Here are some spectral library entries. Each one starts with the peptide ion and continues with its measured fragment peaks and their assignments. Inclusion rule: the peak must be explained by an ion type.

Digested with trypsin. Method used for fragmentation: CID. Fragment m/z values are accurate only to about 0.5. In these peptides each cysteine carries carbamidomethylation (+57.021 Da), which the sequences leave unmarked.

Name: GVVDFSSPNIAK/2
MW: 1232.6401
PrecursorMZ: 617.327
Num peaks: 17
218.1 20 y2
518.1 45 b5
519.1 17 b5 isotope
530.2 17 y10-H2O++
539.3 70 y10++
542.1 37 y5
543.2 14 y5 isotope
587.1 19 b6-H2O
605.3 32 b6
607.9 100 p-H2O++
629.1 37 y6
630.3 16 y6 isotope
692.1 18 b7
716.2 56 y7
978.2 27 y9
979.0 17 y9 isotope
1016.1 16 b10
Estimated confidence: secure